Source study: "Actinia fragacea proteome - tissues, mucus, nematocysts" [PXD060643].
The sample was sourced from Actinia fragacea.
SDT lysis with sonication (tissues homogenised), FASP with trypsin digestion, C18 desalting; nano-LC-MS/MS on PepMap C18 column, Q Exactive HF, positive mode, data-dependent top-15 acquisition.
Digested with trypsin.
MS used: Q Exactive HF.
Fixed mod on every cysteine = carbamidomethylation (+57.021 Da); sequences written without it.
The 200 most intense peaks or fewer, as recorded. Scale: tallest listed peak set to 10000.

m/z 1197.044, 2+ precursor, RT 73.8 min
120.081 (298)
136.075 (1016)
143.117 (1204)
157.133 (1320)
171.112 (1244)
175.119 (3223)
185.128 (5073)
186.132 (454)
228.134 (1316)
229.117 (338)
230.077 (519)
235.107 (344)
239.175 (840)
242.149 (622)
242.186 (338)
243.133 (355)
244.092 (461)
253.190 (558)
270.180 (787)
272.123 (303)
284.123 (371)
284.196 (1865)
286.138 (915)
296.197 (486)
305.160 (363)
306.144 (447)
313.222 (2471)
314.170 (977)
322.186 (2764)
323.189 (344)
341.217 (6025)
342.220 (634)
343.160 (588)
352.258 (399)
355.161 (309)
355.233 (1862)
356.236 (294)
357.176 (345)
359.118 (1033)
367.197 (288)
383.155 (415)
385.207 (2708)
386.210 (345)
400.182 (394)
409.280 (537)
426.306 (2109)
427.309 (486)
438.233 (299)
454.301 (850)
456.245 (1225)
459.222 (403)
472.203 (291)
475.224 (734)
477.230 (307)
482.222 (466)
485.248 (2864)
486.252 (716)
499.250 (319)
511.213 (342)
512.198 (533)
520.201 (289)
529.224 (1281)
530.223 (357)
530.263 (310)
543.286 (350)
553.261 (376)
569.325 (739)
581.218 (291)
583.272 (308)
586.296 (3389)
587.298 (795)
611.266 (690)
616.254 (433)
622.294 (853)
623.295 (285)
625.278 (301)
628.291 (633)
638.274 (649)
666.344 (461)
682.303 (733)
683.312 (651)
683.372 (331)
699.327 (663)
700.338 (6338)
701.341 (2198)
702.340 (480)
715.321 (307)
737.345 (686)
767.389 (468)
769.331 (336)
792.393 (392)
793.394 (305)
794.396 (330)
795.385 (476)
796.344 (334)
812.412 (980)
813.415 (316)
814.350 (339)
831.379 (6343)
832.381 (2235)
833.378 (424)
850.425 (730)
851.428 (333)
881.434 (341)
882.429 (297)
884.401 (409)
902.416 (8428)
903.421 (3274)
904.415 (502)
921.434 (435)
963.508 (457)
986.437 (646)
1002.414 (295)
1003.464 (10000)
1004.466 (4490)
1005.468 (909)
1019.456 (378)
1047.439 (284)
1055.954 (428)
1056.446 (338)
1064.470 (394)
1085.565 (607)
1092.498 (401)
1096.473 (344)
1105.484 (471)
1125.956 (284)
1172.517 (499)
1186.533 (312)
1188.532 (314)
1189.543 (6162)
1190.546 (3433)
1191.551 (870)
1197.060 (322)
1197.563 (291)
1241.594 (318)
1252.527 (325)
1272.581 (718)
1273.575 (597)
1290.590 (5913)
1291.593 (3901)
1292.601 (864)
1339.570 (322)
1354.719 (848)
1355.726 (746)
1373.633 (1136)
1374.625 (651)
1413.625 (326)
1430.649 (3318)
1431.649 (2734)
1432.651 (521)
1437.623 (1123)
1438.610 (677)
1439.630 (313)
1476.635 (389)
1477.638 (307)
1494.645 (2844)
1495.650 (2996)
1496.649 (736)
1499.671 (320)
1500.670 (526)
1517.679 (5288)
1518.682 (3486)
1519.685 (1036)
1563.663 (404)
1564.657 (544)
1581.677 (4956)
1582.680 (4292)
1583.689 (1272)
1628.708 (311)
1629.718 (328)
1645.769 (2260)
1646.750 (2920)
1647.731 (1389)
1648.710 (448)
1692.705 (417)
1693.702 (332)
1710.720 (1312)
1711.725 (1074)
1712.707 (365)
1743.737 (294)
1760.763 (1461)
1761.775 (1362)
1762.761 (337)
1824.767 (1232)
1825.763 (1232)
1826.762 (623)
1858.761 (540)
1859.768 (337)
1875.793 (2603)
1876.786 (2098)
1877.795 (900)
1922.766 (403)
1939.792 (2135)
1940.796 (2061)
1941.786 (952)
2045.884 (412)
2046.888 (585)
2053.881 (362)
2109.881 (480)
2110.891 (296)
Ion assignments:
ion	m/z
F immonium	120.081
Y immonium	136.075
AV-CO internal	143.117
a2	157.133
AV internal	171.112
y1	175.119
b2	185.128
b2 M+1	186.132
AVG internal	228.134
ID internal	229.117
DN internal	230.077
NE internal	244.092
VGI internal	270.180
b3	284.196
GID internal	286.138
y2-NH3	305.160
a4	313.222
y2	322.186
y2 M+1	323.189
b4	341.217
b4 M+1	342.220
IDN internal	343.160
DNE internal	359.118
VGID internal	385.207
VGID internal M+1	386.210
GIDN internal	400.182
a5	426.306
a5 M+1	427.309
b5	454.301
IDNE internal	472.203
y3	485.248
y3 M+1	486.252
b6	569.325
y4	586.296
y4 M+1	587.298
b7-NH3	666.344
b7	683.372
y5	700.338
y5 M+1	701.341
y5 M+2	702.340
b8-H2O	794.396
b8-NH3	795.385
b8	812.412
b8 M+1	813.415
y6-NH3	814.350
y6	831.379
y6 M+1	832.381
y6 M+2	833.378
b9-H2O	881.434
y7-H2O	884.401
y7	902.416
y7 M+1	903.421
y8-NH3	986.437
y8	1003.464
y8 M+1	1004.466
y8 M+2	1005.468
y19-NH3^2	1096.473
y9-NH3	1172.517
b12-H2O	1186.533
prec-NH3^2	1188.532
y9	1189.543
y9 M+1	1190.546
y9 M+2	1191.551
y10-H2O	1272.581
y10-H2O M+1	1273.575
y10	1290.590
y10 M+1	1291.593
y10 M+2	1292.601
y11-CH4SO	1373.633
y11-CH4SO M+1	1374.625
y12-CH4SO	1430.649
y12-CH4SO M+1	1431.649
y12-CH4SO M+2	1432.651
y11	1437.623
y12-H2O	1476.635
y12-H2O M+1	1477.638
y12	1494.645
y12 M+1	1495.650
y12 M+2	1496.649
y13-CH4SO	1517.679
y13-CH4SO M+1	1518.682
y13-CH4SO M+2	1519.685
y13-H2O	1563.663
y13-NH3	1564.657
y13	1581.677
y13 M+1	1582.680
y13 M+2	1583.689
y14-H2O	1692.705
y14-H2O M+1	1693.702
y14	1710.720
y14 M+1	1711.725
y15-CH4SO	1760.763
y15-CH4SO M+1	1761.775
y15	1824.767
y15 M+1	1825.763
y15 M+2	1826.762
y16-CH4SO	1875.793
y16-CH4SO M+1	1876.786
y16-CH4SO M+2	1877.795
y16-NH3	1922.766
y16	1939.792
y16 M+1	1940.796
y16 M+2	1941.786
y18-CH4SO	2045.884
y18-CH4SO M+1	2046.888
b19-H2O	2053.881
y18	2109.881
y18 M+1	2110.891
Possible peptides:
1. IAVGIDNESGM(ox)TWTAMNTYFR [high, 99%]
Modified residues: oxidation on M11; Backbone bonds with an ion: 19 of 20; Source protein: Cytolysin tenebrosin-B (P30834); Location: 68-88; Neutral mass: 2392.073 Da